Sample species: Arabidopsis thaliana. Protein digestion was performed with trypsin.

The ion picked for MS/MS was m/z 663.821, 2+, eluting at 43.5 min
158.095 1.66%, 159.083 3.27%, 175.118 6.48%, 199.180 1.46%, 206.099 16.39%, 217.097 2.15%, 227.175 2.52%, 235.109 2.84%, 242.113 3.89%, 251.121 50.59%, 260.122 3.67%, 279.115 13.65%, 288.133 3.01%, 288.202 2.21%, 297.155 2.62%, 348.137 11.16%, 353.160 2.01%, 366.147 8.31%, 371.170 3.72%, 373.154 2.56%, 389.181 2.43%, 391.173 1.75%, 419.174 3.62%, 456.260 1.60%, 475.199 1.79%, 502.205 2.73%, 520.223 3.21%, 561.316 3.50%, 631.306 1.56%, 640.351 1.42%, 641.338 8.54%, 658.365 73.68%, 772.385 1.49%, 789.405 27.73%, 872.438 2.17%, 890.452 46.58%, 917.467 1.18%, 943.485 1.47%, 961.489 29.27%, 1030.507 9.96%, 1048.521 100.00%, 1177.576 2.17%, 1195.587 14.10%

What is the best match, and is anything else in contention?
MFSATMPSWIR
Conf.: firm

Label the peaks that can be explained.
- y1, 175.118
- internal FS-H2O, 217.097
- internal FS, 235.109
- internal SAT-H2O, 242.113
- a2, 251.121
- internal SAT, 260.122
- b2, 279.115
- y2, 288.202
- b3-H2O, 348.137
- internal PSW-H2O, 353.160
- b3, 366.147
- internal PSW, 371.170
- b4-H2O, 419.174
- b5-H2O, 520.223
- y4, 561.316
- y5-H2O, 640.351
- y5-NH3, 641.338
- y5, 658.365
- y6-NH3, 772.385
- y6, 789.405
- y7-H2O, 872.438
- y7, 890.452
- y8-H2O, 943.485
- y8, 961.489
- y9-H2O, 1030.507
- y9, 1048.521
- y10-H2O, 1177.576
- y10, 1195.587

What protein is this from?
DEAD-box ATP-dependent RNA helicase 53, mitochondrial (RH53, Q9LUW5), residues 286 to 296; it is shared, with other genes numbering 6.